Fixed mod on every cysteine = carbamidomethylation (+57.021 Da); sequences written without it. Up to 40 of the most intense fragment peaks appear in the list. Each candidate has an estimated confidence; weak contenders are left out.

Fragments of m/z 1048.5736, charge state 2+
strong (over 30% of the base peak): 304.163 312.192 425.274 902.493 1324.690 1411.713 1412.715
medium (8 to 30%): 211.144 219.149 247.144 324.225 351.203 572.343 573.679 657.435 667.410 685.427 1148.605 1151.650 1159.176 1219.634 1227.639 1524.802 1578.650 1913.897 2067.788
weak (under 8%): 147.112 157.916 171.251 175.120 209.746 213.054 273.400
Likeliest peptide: TPLLFISPGPGNPSSSGNLLK
ID confidence: 90%
Precursor error: +0.6 ppm
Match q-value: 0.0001
Order not shown by the fragments: T1-L3, G9-N12, P13-L20
Fragment ions: {"147.112": "y1", "211.144": "internal PL", "312.192": "b3", "324.225": "internal PLL", "425.274": "b4", "572.343": "b5", "657.435": "a6", "667.410": "b6-H2O", "685.427": "b6", "902.493": "y9", "1227.639": "y13", "1324.690": "y14", "1411.713": "y15", "1412.715": "y15 iso1", "1524.802": "y16"}

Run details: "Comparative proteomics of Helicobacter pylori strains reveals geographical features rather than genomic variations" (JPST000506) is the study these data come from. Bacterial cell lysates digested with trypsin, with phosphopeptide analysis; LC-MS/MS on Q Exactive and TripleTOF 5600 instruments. Sample details: organism: Helicobacter pylori. The protease used was trypsin.